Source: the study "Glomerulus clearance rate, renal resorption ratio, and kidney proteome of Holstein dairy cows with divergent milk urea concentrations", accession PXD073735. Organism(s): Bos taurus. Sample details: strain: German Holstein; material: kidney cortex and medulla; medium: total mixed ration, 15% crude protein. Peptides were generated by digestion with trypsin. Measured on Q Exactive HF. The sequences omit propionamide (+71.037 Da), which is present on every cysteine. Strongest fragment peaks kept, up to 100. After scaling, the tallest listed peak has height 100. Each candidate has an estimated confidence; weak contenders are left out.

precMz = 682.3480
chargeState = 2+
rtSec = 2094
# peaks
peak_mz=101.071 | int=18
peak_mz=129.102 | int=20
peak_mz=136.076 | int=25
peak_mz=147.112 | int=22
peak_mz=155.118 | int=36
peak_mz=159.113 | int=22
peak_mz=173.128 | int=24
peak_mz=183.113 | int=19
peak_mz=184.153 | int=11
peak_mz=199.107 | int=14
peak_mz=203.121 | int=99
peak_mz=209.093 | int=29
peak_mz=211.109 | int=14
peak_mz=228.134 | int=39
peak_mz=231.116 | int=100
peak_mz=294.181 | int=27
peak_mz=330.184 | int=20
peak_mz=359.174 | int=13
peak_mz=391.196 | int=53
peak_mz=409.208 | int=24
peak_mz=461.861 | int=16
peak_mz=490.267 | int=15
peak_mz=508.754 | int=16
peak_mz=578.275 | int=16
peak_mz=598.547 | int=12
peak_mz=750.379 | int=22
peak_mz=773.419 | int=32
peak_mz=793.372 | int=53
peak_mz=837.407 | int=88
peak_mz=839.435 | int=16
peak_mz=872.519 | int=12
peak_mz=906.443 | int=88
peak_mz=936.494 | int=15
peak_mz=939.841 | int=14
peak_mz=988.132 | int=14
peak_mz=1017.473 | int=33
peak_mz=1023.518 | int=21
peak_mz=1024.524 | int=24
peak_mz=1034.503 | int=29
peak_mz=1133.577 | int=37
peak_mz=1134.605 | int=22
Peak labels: b2 at 231.12; a2 at 203.12; y9 at 906.44; y8 at 793.37; VQ internal at 228.13; y11 at 1133.58; y10-NH3 at 1017.47; y10 at 1034.50; y1 at 147.11; y1-H2O at 129.10; b3 at 330.18; imm. Q at 101.07; y10-H2O++ at 508.75; y6 at 578.28; MVQ internal at 359.17
Best match: VMVQINTSGEASK, 99%
PTMs: none | Error: +0.1 ppm | Source protein: Pyridoxal phosphate homeostasis protein (PLPBP, Q3T0G5) | Location: 141-153 | Species: Bos taurus | Measured neutral mass: 1362.681 Da